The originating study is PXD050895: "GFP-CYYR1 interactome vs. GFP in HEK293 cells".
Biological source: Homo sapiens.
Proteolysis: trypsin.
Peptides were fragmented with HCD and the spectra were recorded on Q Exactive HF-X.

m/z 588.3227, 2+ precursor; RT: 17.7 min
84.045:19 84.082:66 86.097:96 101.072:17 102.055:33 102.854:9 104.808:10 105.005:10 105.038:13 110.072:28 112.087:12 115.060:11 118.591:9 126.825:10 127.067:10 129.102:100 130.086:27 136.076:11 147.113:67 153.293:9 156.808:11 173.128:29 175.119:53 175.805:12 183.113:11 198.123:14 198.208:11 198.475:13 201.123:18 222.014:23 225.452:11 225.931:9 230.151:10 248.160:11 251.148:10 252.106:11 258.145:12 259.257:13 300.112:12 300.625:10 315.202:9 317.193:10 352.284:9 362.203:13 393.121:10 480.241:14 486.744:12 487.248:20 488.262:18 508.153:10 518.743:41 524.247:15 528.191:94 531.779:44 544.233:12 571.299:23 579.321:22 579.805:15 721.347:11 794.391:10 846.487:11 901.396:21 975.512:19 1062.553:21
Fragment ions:
- 147.113: y1+ +K
- 248.160: y2+ +T
- 362.203: y3+ +N
- 975.512: y8+
- 488.262: y8++
- 1062.553: y9+ +S
- 531.779: y9++
- 201.123: b2+ +LS
- 129.102: y1-H2O+
- 130.086: y1-NH3+
- 230.151: y2-H2O+
- 183.113: b2-H2O+
- 173.128: a2+
- 579.321: precursor-H2O++
- 579.805: precursor-NH3++
- 84.045: immonium E-H2O
- 84.082: immonium K-NH3
- 86.097: immonium L/I
- 101.072: immonium Q
- 102.055: immonium E
- 112.087: immonium R-NH3
What it could be:
1. LSETVRQNTK	confident, 99%
Modifications: none; Molecular formula: C48H86N16O18; Error: +0.2 ppm; Explained intensity: 49%; Bonds covered: 5 of 9; Protein: Lymphoid-specific helicase (HELLS, Q9NRZ9); Protein positions: 187-196; Precursor neutral mass: 1174.631 Da